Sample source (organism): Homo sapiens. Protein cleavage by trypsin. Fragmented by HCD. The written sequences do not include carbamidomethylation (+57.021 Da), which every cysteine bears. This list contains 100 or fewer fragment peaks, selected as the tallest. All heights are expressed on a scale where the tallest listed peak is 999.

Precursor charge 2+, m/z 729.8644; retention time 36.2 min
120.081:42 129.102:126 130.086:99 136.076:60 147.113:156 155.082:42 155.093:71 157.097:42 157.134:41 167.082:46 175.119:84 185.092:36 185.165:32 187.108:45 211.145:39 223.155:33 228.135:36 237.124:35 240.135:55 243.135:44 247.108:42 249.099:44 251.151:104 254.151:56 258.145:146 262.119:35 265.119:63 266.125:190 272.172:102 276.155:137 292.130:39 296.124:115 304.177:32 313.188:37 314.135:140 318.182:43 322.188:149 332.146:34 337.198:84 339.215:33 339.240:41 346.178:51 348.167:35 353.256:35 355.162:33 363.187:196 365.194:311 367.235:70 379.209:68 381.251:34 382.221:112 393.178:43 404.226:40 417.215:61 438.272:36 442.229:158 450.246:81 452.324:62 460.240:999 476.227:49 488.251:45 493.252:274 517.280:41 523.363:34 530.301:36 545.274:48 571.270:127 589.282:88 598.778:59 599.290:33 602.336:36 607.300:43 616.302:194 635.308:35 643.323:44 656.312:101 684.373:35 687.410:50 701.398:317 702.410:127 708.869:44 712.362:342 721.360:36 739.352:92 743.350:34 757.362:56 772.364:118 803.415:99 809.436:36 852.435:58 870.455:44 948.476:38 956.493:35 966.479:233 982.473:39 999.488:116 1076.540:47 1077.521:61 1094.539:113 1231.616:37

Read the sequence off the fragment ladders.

Precursor record: m/z 729.8644 | charge 2+ | neutral mass 1457.714 Da.

Start at 19.018 (water plus a proton) and follow the y series from the C-terminus:
y1 147.113: +128.095 = K
y2 276.155: +129.042 = E
y3 363.187: +87.032 = S
y4 460.240: +97.053 = P
y5 589.282: +129.042 = E
y7 803.415: +214.133 = tentatively L/I + T, order unknown
y8 966.479: +163.064 = Y
y9 1094.539: +128.060 = Q
Subtract the last y ion from the whole peptide (MH+): 364.18 = an unassigned stretch

b series read N-terminus first; origin at a proton (1.007):
b2 228.135: +227.128 = tentatively A + R, or L/I + N, or Q + V, order unknown
b3 365.194: +137.059 = H
b4 493.252: +128.058 = Q
b5 656.312: +163.060 = Y
b6 757.362: +101.050 = T
b7 870.455: +113.093 = L/I
b8 999.488: +129.033 = E

Result: [227.128 Da]HQYTLEPSEK, incomplete where a mass is shown. L is written for L/I.

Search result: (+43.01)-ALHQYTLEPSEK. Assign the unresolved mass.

227.128 Da is (+43.01)-AL, whose residues add up to 227.127.
Its calculated mass is 1457.715 Da, and the precursor gives 1457.714.

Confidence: near certain
Annotated peaks:
y(1)-H2O+: 129.102
y(1)-NH3+: 130.086
immonium Y: 136.076
y(1)+: 147.113
internal PS-CO: 157.097
internal PS-H2O: 167.082
internal PS: 185.092
internal LH-CO: 223.155
b(2)+: 228.135
internal YT-CO: 237.124
internal LE: 243.135
internal YT-H2O: 247.108
internal LH: 251.151
y(2)-H2O+: 258.145
internal YT: 265.119
internal HQ: 266.125
y(2)+: 276.155
internal QY: 292.130
internal EPS-H2O: 296.124
internal EPS: 314.135
a(3)+: 337.198
y(3)+: 363.187
b(3)+: 365.194
internal LHQ: 379.209
internal QYT: 393.178
y(4)-H2O+: 442.229
y(4)+: 460.240
b(4)-NH3+: 476.227
b(4)+: 493.252
y(5)-H2O+: 571.270
y(5)+: 589.282
y(10)-H2O++: 607.300
y(10)++: 616.302
b(5)+: 656.312
b(6)-H2O+: 739.352
b(6)+: 757.362
y(7)+: 803.415
b(7)-H2O+: 852.435
b(7)+: 870.455
y(8)-H2O+: 948.476
y(8)+: 966.479
b(8)+: 999.488
y(9)+: 1094.539